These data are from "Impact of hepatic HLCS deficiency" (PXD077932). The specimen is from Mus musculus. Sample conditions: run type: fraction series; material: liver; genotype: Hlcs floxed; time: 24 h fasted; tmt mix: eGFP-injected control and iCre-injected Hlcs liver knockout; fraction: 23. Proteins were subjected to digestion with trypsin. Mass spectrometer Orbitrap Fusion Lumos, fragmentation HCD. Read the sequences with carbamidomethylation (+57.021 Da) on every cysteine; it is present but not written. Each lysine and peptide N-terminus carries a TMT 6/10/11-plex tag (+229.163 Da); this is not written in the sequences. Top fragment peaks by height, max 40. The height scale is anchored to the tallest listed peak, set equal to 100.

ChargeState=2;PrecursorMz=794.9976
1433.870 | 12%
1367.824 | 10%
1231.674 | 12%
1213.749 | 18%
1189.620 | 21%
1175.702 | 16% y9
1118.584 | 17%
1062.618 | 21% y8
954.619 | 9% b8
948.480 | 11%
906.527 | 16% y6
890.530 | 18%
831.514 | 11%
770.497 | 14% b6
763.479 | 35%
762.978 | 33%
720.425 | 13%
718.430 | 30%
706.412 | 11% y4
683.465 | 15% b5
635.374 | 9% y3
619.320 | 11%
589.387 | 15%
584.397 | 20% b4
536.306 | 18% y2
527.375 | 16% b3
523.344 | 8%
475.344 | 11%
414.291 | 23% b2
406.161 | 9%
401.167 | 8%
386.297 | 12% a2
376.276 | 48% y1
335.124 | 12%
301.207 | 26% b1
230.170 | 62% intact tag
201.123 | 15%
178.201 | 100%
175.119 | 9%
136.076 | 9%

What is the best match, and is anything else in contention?
  AILGVSLAVCK: 99%

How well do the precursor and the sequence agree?
+1.2 ppm, based on a calculated m/z of 794.9967.

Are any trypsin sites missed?
None were missed.

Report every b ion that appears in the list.
b1, b2, b3, b4, b5, b6 and b8.